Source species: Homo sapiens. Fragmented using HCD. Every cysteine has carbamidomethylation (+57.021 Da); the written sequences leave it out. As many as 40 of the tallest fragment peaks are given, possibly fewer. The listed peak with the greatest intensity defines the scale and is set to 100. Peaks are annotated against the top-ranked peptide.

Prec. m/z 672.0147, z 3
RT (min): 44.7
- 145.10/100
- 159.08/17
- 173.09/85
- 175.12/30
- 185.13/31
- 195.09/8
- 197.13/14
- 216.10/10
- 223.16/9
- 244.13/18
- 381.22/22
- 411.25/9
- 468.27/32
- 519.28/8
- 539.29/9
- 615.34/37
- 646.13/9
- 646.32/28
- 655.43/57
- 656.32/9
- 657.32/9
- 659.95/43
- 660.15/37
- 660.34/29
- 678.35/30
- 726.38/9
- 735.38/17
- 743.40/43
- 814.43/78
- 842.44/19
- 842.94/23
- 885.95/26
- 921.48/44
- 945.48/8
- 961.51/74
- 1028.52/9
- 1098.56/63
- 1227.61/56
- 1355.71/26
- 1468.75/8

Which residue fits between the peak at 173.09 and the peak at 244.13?
Here the gap is 71.04, a match for alanine (A) with its residue mass of 71.04.

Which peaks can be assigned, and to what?
y1 +R at 175.12, y3 +HV at 411.25, y4 +G at 468.27, y5 +F at 615.34, y6 +Q at 743.40, y7 +A at 814.43, y8 +F at 961.51, y9 +H at 1098.56, y10 +E at 1227.61, y11 +K at 1355.71, y11++ at 678.35, y14++ +SQL at 842.44, y15++ +S at 885.95, y16++ +A at 921.48, b2 +TA at 173.09, b3 +A at 244.13, a2 at 145.10, int. AS at 159.08, int. GH at 195.09, int. SQ at 216.10, y14++ iso1 at 842.94

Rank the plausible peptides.
TAASSQLKEHFAQFGHVR
P(correct): 99%